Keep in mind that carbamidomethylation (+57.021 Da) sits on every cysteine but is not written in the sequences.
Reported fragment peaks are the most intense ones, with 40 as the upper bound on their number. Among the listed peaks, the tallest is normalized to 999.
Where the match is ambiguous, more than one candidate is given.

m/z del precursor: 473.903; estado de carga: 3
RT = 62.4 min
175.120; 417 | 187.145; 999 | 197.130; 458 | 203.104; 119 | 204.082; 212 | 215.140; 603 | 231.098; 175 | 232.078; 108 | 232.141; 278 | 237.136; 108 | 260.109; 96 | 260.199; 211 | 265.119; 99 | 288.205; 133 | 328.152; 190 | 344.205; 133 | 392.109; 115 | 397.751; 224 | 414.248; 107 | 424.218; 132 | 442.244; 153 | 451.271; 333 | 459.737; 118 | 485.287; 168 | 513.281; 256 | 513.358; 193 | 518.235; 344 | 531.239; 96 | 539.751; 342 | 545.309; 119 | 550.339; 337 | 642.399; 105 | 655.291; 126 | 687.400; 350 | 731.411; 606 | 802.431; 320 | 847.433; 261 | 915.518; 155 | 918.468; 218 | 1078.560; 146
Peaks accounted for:
175.120,y1
215.140,a2
288.205,y2
344.205,y5^2
392.109,internal CAC
424.218,y6^2
451.271,y3
459.737,y7^2
531.239,y8-17^2
539.751,y8^2
550.339,y4
687.400,y5
847.433,y6
918.468,y7
Possible identities:
  ELVCACHVYLR (0.99)
Elemental formula: C61H98N18O17S2; Intensity explained: 37%; Stretches of unproven order: E1-V3
Likely also present: ITEYLCEPLRK (3+), giving y4 513.358, y5 642.399, y6 802.431, y7 915.518

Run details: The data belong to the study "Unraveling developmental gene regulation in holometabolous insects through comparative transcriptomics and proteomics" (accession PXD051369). The sample material stems from Bombyx mori. Enzyme: trypsin. Acquired on Orbitrap Exploris 480 with HCD.